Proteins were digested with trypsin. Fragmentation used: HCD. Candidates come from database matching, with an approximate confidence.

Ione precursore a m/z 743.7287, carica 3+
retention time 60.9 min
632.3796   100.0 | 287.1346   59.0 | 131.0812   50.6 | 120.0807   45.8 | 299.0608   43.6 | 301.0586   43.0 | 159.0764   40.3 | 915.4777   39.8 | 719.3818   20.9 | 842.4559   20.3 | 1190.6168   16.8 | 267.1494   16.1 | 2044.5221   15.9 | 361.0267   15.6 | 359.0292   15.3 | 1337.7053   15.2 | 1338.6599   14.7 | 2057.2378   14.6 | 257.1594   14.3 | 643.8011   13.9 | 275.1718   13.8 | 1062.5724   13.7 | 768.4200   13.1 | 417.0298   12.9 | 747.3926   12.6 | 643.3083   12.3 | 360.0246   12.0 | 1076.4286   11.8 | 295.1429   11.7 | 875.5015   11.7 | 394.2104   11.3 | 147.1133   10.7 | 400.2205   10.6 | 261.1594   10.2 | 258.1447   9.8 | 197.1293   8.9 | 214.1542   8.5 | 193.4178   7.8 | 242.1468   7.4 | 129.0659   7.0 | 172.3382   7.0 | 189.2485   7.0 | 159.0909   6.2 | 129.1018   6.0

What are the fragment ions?
147.11 y1 +K | 275.17 y2 +Q | 632.38 y5 +PFI | 875.50 y7 +KD | 1190.62 y9 +EW | 1337.71 y10 +F | 768.42 y12(2+) +VV | 915.48 y14(2+) +FF | 159.08 b2 +SA | 287.13 b3 +Q | 400.22 b4 +L | 129.10 y1-18 | 257.16 y2-18 | 258.14 y2-17 | 1062.57 y17-18(2+) | 131.08 a2 | 261.16 int(LF) | 267.15 int(FF-28) | 295.14 int(FF) | 394.21 int(FFV) | 120.08 immonium F | 159.09 immonium W

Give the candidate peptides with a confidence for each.
SAQLFFVVFEWKDPFIQK
Certainty: confident, 99%
Not ruled out: none in contention

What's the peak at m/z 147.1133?
Ion: y1. m/z: 147.1133. Corresponds to the last residue (K), charge 1+.

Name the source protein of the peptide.
Proton-activated chloride channel (PACC1, Q9H813), residues 277 to 294.

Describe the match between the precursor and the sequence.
-1.2 ppm, based on a calculated m/z of 743.7296.

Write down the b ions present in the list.
b2, b3 and b4.